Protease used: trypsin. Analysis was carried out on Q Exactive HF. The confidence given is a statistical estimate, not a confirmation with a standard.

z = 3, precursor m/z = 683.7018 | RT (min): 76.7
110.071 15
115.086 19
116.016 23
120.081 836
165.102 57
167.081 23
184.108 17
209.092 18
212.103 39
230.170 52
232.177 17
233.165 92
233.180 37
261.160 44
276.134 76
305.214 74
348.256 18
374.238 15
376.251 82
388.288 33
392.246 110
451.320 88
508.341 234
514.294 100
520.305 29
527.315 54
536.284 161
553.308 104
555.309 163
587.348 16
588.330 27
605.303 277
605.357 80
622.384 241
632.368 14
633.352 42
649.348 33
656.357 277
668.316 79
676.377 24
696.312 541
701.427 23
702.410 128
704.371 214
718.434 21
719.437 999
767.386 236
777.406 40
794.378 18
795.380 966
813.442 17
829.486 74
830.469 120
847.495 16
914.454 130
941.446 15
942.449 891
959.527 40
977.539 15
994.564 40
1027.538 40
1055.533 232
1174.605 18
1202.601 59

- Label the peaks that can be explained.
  {"y1": 451.320, "y2": 508.341, "y3": 622.384, "y4": 719.437, "y5": 847.495, "y6": 994.564, "b1": 376.251, "b2": 536.284, "b3": 696.312, "b4": 795.380, "b5": 942.449, "b6": 1055.533, "b7": 1202.601, "y3-17": 605.357, "y4-18": 701.427, "y4-17": 702.410, "y5-17": 830.469, "y6-17": 977.539, "a1": 348.256, "a3": 668.316, "a4": 767.386, "a5": 914.454, "a6": 1027.538, "a7": 1174.605, "int(PN-28)": 184.108, "int(PN)": 212.103, "int(FI-28)": 233.165, "int(FI)": 261.160, "int(FQ)": 276.134, "imm. F": 120.081, "whole tag": 305.214}

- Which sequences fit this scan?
  (+304.21)-AC(+57.02)C(+57.02)VFIFQPNGK(+304.21)
Match probability: 99%

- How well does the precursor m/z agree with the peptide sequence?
  +0.1 ppm, based on a calculated m/z of 683.7017.

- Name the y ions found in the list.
  y1, y2, y3, y4, y5 and y6.

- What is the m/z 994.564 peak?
  The signal at m/z 994.564 is annotated y6: the last 6 residues (FQPNGK), charge 1+.

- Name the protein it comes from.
  Tripartite motif-containing protein 2 (Trim2, D3ZQG6), residues 596 to 607.